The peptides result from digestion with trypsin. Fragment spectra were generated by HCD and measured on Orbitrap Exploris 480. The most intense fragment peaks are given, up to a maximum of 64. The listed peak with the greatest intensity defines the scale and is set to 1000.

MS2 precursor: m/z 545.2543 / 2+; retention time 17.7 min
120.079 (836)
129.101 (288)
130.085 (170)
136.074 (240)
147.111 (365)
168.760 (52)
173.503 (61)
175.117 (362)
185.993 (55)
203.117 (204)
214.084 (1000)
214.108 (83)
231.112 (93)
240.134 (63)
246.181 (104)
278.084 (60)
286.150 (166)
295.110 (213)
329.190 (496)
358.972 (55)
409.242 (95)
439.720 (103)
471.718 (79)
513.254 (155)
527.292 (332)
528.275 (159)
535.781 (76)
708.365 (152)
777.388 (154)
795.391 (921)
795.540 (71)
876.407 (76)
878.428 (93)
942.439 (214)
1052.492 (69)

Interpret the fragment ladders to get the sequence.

The neutral mass of the precursor (m/z 545.2543, 2+) is 1088.494 Da.

Beginning at water plus a proton (19.018), read the y ions from the C-terminus:
y1 147.111: +128.093 = K
y2 246.181: +99.070 = V
y3 409.242: +163.061 = Y
y(n) 708.365: +299.123 = an unassigned stretch
y(n) 795.391: +87.026 = S
y(n) 942.439: +147.048 = M(+15.99)
Interval from the last y ion to the full peptide (MH+): 147.06 = F

Partial sequence: FM[Oxidation]S<299.123>YVK.

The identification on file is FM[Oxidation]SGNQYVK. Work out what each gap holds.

- GNQ: calculated 299.123, observed 299.123
Its calculated mass is 1088.496 Da, and the precursor gives 1088.494.

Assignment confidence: 99%
Fragment ions:
imm(F) 120.079
y1-H2O+ 129.101
y1-NH3+ 130.085
imm(Y) 136.074
y1+ 147.111
b2-CH4SO+ 231.112
y2+ 246.181
b2+ 295.110
y3+ 409.242
y8-CH4SO++ 439.720
y8++ 471.718
parent-CH4SO++ 513.254
y6+ 708.365
y7-H2O+ 777.388
y7+ 795.391
y8-CH4SO+ 878.428
y8+ 942.439